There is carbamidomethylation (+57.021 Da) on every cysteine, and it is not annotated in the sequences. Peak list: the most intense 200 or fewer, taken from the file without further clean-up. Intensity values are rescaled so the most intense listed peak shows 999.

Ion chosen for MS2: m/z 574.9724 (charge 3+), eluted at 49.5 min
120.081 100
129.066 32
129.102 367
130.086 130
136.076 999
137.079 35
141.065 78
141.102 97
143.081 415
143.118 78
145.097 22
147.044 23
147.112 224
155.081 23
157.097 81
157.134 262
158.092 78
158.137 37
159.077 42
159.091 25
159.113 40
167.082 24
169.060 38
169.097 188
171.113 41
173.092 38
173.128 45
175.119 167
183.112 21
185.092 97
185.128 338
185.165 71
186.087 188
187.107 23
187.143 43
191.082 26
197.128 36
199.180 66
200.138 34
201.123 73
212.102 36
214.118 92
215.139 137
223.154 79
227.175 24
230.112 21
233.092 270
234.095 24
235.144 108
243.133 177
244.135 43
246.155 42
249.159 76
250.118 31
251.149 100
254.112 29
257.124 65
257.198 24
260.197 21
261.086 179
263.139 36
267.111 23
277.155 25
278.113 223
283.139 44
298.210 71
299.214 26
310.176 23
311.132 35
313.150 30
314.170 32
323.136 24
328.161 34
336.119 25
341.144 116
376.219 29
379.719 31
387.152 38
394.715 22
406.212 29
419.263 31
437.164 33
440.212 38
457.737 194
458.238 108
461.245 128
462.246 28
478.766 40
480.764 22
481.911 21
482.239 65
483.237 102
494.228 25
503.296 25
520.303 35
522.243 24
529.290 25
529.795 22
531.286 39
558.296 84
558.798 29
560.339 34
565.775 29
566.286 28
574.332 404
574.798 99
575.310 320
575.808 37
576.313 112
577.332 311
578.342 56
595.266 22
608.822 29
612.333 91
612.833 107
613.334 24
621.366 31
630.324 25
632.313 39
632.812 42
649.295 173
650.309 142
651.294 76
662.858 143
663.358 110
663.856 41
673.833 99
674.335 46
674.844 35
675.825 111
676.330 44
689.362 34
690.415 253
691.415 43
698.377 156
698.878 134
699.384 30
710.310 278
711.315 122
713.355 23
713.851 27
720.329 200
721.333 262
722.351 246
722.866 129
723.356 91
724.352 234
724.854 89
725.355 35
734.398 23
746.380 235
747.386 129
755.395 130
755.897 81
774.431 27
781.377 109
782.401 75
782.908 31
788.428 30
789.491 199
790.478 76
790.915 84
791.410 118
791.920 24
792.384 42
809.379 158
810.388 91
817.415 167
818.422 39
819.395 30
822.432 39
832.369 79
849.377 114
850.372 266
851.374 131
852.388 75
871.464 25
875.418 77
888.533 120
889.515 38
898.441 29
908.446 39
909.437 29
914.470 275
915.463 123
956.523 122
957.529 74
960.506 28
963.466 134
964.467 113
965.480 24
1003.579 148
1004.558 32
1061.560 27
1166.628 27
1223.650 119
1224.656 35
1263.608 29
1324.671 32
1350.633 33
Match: AAANATGYDVVLGTGSKK
Chance of being right: 0.99
Could also be: nothing close
Modified residues: none
Calculated monoisotopic mass: 1721.8948 Da
Precursor mass error: +0.3 ppm
Matched intensity: 30%
Bond coverage: 13 of 17
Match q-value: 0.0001
Neutral mass: 1721.895 Da
Fragment matches:
- 136.076: immonium Y
- 143.081: b2
- 129.102: y1-H2O
- 577.332: y6
- 690.415: y7
- 147.112: y1
- 720.329: b8
- 789.491: y8
- 698.377: y14++
- 1003.579: y10
- 662.858: y13++
- 698.878: y14++ isotope
- 755.395: y15++
- 130.086: y1-NH3
- 1223.650: y12
- 791.410: y16++ isotope
- 663.358: y13++ isotope
- 612.833: y12++ isotope
- 214.118: b3
- 612.333: y12++
- 790.915: y16++
- 755.897: y15++ isotope
- 782.401: y16-NH3++
- 257.124: int. AAN
- 482.239: b6-H2O
- 691.415: y7 isotope
- 663.856: y13++ 2nd isotope
- 212.102: int. ATG-H2O
- 311.132: b4-NH3
- 1224.656: y12 isotope
- 137.079: immonium Y isotope
- 520.303: y5
- 689.362: y14-H2O++
- 328.161: b4
- 437.164: int. TGYD
- 314.170: int. DVV
- 419.263: y4
- 782.908: y16-NH3++ isotope
- 699.384: y14++ 2nd isotope
- 1166.628: y11
- 336.119: int. GYD
- 613.334: y12++ 2nd isotope
- 257.198: y2-H2O
- 230.112: int. ATG

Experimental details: Digestion: trypsin.